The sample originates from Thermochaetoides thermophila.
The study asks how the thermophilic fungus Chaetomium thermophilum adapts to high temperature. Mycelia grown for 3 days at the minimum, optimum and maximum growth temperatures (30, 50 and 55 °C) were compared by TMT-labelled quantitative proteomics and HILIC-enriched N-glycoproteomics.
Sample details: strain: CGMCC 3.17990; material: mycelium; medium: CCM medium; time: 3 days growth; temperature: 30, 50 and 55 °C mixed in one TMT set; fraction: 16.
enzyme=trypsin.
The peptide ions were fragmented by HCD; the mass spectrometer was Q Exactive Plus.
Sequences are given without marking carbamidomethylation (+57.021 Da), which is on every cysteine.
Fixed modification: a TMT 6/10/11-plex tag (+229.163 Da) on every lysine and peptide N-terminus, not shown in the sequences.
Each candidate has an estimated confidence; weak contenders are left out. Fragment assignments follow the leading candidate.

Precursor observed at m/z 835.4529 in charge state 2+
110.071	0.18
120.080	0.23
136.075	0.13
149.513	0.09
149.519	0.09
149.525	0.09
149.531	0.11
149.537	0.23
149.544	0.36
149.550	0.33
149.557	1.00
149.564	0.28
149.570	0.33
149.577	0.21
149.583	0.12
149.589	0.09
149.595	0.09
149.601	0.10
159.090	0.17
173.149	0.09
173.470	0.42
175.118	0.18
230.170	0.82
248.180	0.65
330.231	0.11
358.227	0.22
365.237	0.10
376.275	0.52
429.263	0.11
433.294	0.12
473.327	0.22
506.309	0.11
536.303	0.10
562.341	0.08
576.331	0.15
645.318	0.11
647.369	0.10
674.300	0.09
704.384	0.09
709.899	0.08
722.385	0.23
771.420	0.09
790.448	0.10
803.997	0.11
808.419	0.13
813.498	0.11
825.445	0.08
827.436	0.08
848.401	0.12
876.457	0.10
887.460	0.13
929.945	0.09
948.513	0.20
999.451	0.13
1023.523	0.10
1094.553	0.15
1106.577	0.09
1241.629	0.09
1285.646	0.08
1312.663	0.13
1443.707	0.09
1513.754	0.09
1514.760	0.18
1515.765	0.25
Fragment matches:
mz,ion
376.275,y1 +K
536.303,y2 +C
722.385,y3 +W
1023.523,y6 +GML
1094.553,y7 +A
1241.629,y8 +F
1312.663,y9 +A
358.227,b1 +Q
429.263,b2 +A
576.331,b3 +F
647.369,b4 +A
704.384,b5 +G
948.513,b7 +ML
330.231,a1
120.080,F immonium
159.090,W immonium
230.170,whole tag
Possible identities:
- QAFAGMLWCK (confidence 99%)
Modified residues: only the fixed ones; Formula: C71[13C]8H122N16[15N]2O17S2; Theoretical neutral mass: 1668.8886 Da; Error: +1.6 ppm; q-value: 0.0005; Residues the ladder does not order: M6-L7